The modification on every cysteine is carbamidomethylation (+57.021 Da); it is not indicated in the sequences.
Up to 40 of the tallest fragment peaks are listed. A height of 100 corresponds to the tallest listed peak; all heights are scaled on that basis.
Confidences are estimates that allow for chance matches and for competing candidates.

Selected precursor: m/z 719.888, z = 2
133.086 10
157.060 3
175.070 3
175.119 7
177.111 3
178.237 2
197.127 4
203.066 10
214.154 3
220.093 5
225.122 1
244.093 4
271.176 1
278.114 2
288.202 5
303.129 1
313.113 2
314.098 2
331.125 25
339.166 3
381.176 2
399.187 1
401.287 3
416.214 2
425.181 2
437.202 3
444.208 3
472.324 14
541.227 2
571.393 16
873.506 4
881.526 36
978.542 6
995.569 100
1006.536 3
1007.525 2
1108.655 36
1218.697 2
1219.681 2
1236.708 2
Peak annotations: 175.119 (y1 +R), 288.202 (y2 +L), 401.287 (y3 +L), 472.324 (y4 +A), 571.393 (y5 +V), 881.526 (y7 +YF), 995.569 (y8 +N), 1108.655 (y9 +I), 1236.708 (y10 +Q), 203.066 (b2 +SD), 331.125 (b3 +Q), 444.208 (b4 +I), 271.176 (y2-NH3), 978.542 (y8-NH3), 1219.681 (y10-NH3), 313.113 (b3-H2O), 314.098 (b3-NH3), 541.227 (b5-NH3), 175.070 (a2), 303.129 (a3), 416.214 (a4), 244.093 (internal DQ), 278.114 (internal NY), 425.181 (internal NYF)
Proposed peptide: SDQINYFVALLR
Est. probability: 0.99
Modifications: none
Elemental formula: C66H103N17O19
Calculated mass: 1437.7616 Da
Share of listed intensity explained: 85%
Order taken from the database: S1-D2, Y6-F7

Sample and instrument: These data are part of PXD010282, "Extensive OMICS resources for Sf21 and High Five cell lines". Species listed for the study: Spodoptera frugiperda and Trichoplusia ni. Recorded for this sample: strain: High Five; material: cells; extract: tryptic peptides, high pH reversed-phase prefractionated; method: MaxQuant Andromeda peak list, HCD FTMS. enzyme=trypsin. Charge deconvolution was applied to those fragments whose charge was readable.